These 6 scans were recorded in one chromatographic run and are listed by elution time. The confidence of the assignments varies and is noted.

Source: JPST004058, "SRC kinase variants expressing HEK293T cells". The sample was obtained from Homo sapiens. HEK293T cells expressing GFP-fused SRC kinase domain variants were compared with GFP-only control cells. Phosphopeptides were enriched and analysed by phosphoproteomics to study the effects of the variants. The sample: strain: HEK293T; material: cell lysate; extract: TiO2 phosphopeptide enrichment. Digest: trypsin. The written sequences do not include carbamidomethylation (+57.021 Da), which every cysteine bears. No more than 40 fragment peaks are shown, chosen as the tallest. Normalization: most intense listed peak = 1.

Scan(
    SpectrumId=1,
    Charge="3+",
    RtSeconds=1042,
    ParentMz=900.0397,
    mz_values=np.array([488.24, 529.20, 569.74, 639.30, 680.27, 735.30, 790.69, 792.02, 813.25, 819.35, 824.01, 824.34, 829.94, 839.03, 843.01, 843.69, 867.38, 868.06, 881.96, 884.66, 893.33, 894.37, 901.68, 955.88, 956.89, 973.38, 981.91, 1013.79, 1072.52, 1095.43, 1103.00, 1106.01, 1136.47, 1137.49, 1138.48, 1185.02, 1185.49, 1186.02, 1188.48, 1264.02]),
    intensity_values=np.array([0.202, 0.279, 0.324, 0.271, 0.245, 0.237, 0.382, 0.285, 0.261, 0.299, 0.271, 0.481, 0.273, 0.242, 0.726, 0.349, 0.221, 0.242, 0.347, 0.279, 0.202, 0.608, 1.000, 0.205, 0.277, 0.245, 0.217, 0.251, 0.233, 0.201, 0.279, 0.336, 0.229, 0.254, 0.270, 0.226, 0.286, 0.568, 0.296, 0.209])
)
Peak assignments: 488.24 [y4], 735.30 [y6 +CS], 973.38 [y18^2], 639.30 [b7], 1137.49 [y22-98^2], 1186.02 [y23-98^2], 867.38 [precursor-98^3], 894.37 [precursor-17^3]
Suggested sequence: ATGPPSQNSNIGTGRGS[+79.9663]EGDCSPEDK
Certainty: 35%
Next best: ATGPPSQNSNIGTGRGSEGDCS[+79.9663]PEDK - 10%; ATGPPSQNS[+79.9663]NIGTGRGSEGDCSPEDK - 5%; ATGPPSQNSNIGT[+79.9663]GRGSEGDCSPEDK - 5%
Neutral mass: 2697.097 Da

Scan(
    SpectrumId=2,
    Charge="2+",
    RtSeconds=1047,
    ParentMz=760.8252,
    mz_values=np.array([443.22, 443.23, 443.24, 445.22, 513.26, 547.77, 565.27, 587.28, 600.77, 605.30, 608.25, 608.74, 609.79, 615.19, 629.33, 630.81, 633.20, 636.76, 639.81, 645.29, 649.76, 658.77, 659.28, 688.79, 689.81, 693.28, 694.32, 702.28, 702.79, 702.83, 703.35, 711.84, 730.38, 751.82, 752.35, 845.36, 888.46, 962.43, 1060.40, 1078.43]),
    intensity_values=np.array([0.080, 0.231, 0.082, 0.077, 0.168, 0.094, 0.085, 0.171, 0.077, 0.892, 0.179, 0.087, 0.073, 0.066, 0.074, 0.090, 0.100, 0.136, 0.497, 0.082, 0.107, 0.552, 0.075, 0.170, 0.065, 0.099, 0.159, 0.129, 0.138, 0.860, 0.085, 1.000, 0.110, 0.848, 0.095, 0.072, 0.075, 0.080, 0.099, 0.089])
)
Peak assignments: 443.23 [y4], 629.33 [y6 +SV], 730.38 [y7 +T], 888.46 [y9 +SA], 513.26 [y10^2 +H], 605.30 [y12^2 +PS], 688.79 [y13^2 +S[+79.9663]], 633.20 [b6], 1078.43 [b11], 608.25 [b12^2 +H], 658.77 [b13^2 +T], 702.28 [b14^2 +S], 547.77 [y11-18^2], 639.81 [y13-98^2], 615.19 [b6-18], 1060.40 [b11-18], 609.79 [b13-98^2], 649.76 [b13-18^2], 693.28 [b14-18^2], 711.84 [precursor-98^2], 751.82 [precursor-18^2], 702.79 [b14^2 iso1]
Suggested sequence: GSS[+79.9663]PSHSATSVHTSV
Certainty: 85%
Next best: GSSPS[+79.9663]HSATSVHTSV - 10%
Calculated monoisotopic mass: 1519.6304 Da
Error: +3.6 ppm
Neutral mass: 1519.636 Da

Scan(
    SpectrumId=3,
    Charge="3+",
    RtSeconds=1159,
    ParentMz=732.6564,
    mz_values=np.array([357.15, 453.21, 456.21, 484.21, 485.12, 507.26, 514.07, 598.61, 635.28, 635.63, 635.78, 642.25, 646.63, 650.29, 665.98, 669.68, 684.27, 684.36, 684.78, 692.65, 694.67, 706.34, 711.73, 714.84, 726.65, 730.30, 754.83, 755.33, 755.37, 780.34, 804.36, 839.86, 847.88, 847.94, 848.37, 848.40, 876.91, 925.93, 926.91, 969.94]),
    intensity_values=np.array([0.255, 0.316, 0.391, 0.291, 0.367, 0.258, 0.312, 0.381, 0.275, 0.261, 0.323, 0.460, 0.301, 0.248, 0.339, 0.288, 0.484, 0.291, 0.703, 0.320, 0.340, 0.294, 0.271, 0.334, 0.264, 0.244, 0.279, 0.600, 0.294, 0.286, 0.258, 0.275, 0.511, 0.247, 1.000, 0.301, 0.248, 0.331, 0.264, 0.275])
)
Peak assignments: 780.34 [y6], 754.83 [y13^2], 804.36 [y14^2 +V], 847.88 [y15^2 +S], 925.93 [y17^2 +GV], 646.63 [y18^3 +S], 755.37 [y14-98^2], 876.91 [y17-98^2], 484.21 [b5-18], 726.65 [precursor-18^3]
Suggested sequence: EESGVSVSNSQPTNES[+79.9663]HSIK
Certainty: 35%
Next best: EESGVSVSNSQPTNESHS[+79.9663]IK - 35%; EESGVSVS[+79.9663]NSQPTNESHSIK - 5%; EESGVSVSNSQPT[+79.9663]NESHSIK - 5%
Neutral mass: 2194.947 Da

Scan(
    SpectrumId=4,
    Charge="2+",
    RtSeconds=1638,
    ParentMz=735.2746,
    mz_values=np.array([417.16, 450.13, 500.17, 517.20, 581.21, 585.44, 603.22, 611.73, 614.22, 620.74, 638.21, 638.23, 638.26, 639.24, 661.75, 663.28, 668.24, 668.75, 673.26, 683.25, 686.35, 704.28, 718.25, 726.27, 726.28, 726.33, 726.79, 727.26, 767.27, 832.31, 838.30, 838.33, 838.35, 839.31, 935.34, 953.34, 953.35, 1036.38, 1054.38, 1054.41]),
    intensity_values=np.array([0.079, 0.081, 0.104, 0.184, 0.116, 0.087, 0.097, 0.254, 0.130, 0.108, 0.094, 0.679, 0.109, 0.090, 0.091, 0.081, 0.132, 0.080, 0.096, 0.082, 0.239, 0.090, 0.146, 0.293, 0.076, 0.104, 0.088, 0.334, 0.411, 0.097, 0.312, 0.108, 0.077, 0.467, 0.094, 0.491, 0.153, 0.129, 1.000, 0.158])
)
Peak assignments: 581.21 [y3 +Y[+79.9663]YR], 638.23 [y4 +G], 767.27 [y5 +E], 838.30 [y6 +A], 953.34 [y7 +D], 1054.38 [y8 +T], 620.74 [y9^2 +W], 517.20 [b4], 832.31 [b7 +DAE], 935.34 [y7-18], 1036.38 [y8-18], 611.73 [y9-18^2], 668.75 [y10-18^2], 500.17 [b4-17], 614.22 [b5-18], 726.27 [precursor-18^2], 417.16 [internal-TDAE]
Suggested sequence: DNWTDAEGY[+79.9663]YR
Certainty: 70%
Next best: DNWTDAEGYY[+79.9663]R - 30%
Neutral mass: 1468.535 Da

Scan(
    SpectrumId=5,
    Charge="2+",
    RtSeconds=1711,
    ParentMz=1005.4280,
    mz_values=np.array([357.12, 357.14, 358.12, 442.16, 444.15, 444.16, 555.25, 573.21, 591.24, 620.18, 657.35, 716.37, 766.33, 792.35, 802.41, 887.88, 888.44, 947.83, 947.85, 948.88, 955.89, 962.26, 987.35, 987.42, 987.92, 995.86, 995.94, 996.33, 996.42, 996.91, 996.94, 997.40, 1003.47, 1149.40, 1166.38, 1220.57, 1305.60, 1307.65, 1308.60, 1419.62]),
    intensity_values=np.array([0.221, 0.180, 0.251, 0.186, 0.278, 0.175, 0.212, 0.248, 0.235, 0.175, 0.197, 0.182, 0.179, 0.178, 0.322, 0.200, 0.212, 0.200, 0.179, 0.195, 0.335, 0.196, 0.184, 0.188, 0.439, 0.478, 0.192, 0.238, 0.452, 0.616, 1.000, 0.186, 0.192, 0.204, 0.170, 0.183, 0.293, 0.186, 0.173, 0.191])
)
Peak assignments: 657.35 [y6], 888.44 [y9 +SSG], 1003.47 [y10 +D], 1305.60 [y13 +STN], 1419.62 [y14 +N], 948.88 [y17^2 +Y[+79.9663]SF], 357.12 [b2 +IY[+79.9663]], 444.16 [b3 +S], 573.21 [b4-18], 996.42 [precursor-18^2], 996.91 [precursor-17^2]
Suggested sequence: IY[+79.9663]SFNSTNDSSGPANLDK
Certainty: 90%
Calculated monoisotopic mass: 2008.8415 Da
Error: -0.0 ppm
Neutral mass: 2008.841 Da

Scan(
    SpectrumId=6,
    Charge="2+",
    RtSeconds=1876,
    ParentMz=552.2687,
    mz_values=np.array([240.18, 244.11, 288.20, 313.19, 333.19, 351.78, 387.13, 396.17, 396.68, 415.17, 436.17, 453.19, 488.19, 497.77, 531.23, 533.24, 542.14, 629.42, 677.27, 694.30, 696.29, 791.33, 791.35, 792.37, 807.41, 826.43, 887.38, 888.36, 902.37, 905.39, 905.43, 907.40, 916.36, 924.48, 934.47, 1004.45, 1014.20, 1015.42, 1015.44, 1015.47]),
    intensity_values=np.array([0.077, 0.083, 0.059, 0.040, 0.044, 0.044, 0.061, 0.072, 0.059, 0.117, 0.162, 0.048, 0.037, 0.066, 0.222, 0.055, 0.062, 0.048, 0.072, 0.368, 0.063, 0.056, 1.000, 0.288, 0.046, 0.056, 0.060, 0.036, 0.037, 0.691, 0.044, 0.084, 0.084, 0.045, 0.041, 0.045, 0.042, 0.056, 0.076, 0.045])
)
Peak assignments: 531.23 [y3 +Y[+79.9663]LR], 694.30 [y4 +Y], 791.35 [y5 +P], 396.17 [y5^2], 905.39 [y6 +N], 453.19 [y6^2], 1004.45 [y7 +V], 313.19 [b3 +VVN], 677.27 [y4-17], 888.36 [y6-17]
Suggested sequence: VVNPYY[+79.9663]LR
Certainty: 98%
Calculated monoisotopic mass: 1102.5212 Da
Error: +1.4 ppm
Neutral mass: 1102.523 Da